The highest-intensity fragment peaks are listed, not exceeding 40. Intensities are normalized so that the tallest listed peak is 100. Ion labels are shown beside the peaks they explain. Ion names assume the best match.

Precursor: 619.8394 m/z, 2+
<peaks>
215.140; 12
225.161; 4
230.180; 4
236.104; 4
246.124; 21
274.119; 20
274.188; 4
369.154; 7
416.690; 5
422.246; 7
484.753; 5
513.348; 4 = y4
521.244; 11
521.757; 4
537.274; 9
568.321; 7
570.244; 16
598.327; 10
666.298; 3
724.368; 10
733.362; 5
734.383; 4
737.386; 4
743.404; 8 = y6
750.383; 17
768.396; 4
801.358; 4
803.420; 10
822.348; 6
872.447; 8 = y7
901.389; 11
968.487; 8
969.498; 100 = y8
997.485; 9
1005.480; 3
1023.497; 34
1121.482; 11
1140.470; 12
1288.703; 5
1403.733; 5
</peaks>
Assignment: GLVPEDDTK(+4)EK(+4) (favoured, 75%)
Neutral mass: 1237.664 Da

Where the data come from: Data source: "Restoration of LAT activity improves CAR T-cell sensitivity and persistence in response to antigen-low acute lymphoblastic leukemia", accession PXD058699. The sample analysed here came from Homo sapiens. The protease here was trypsin. Instrument: Q Exactive HF-X. Fragments with a clear isotope pattern were recalculated as singly charged ions.